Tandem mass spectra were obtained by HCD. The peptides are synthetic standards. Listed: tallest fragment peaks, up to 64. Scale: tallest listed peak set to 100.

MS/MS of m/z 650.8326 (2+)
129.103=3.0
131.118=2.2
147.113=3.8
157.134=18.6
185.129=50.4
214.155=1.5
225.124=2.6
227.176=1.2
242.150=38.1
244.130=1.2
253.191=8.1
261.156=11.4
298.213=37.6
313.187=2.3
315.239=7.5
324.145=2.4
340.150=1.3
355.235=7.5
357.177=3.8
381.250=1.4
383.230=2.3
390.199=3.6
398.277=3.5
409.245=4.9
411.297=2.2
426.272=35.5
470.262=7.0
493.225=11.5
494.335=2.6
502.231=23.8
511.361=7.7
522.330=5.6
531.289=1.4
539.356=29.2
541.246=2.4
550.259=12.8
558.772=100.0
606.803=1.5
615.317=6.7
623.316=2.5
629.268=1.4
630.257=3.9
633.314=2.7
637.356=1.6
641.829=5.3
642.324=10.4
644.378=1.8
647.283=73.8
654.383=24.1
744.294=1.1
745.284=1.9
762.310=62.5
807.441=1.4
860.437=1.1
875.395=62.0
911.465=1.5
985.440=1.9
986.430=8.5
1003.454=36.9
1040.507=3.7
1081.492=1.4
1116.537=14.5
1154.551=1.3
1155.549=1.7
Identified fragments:
147.11	y1
261.16	y2
390.20	y3
647.28	y5
324.15	y5²⁺
762.31	y6
875.40	y7
1003.45	y8
502.23	y8²⁺
1116.54	y9
558.77	y9²⁺
615.32	y10²⁺
185.13	b2
298.21	b3
426.27	b4
539.36	b5
654.38	b6
911.47	b8
1040.51	b9
1154.55	b10
129.10	y1-H2O
244.13	y2-NH3
629.27	y5-H2O
630.26	y5-NH3
744.29	y6-H2O
745.28	y6-NH3
985.44	y8-H2O
986.43	y8-NH3
493.23	y8-H2O²⁺
550.26	y9-NH3²⁺
606.80	y10-NH3²⁺
409.25	b4-NH3
522.33	b5-NH3
637.36	b6-NH3
157.13	a2
398.28	a4
511.36	a5
641.83	prec-H2O²⁺
642.32	prec-NH3²⁺
214.16	LQ-CO internal
227.18	LL internal
242.15	LQ internal
355.24	LLQ internal
357.18	QLD internal
470.26	LQLD internal
1155.55	b10 iso1
Leading candidate: ALLQLDPC(cam)ENK (99%)
Elemental formula: C55H93N15O19S
Calculated monoisotopic mass: 1299.6493 Da
Precursor mass error: +1.0 ppm
Matched intensity: 94%
Cleavages seen: 9 of 10
Residues the ladder does not order: P7-C8